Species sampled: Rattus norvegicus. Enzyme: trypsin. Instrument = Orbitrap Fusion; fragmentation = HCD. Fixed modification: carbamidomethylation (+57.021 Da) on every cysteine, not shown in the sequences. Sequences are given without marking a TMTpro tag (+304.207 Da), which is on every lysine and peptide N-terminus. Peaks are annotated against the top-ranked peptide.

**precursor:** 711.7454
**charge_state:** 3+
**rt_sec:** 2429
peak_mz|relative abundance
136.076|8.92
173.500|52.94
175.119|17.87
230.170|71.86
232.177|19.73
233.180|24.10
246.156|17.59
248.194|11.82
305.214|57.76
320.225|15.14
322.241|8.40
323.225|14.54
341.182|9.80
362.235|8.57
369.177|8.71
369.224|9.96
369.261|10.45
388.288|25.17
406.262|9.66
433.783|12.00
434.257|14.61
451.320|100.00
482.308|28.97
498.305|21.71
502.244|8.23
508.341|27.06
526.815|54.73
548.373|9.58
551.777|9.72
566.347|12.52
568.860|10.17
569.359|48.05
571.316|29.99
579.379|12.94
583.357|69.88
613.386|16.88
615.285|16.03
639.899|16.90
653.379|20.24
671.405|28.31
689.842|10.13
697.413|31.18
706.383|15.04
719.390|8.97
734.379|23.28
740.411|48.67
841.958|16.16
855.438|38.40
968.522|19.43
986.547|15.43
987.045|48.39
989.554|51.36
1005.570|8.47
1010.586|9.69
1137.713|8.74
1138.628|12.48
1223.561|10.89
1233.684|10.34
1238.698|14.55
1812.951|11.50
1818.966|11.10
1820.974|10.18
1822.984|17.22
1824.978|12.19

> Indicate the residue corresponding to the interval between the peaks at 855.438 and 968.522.
Observed 113.084, residue mass 113.084, matched to leucine or isoleucine (L/I).

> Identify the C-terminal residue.
Lysine, K.

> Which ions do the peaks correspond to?
y1 451.320
y2 566.347
y3 653.379
y4 740.411
y5 855.438
y6 968.522
y8 1138.628
b1++ 369.261
b2++ 433.783
b3++ 498.305
b4++ 526.815
b5++ 583.357
b6++ 639.899
b7++ 697.413
b10++ 841.958
whole tag 305.214

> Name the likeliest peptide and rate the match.
KEEGIIDSSDK [99%]

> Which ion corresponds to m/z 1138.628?
The annotation at m/z 1138.628 is y8, which stands for the last 8 residues (GIIDSSDK), charge 1+.

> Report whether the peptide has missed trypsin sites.
The number of missed sites is 1: after K1.

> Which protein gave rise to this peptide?
Eukaryotic translation initiation factor 5 (Eif5, Q07205), residues 249 to 259; it is shared, with other genes numbering 2.

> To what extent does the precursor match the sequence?
Error -0.1 ppm vs. calculated m/z 711.7455.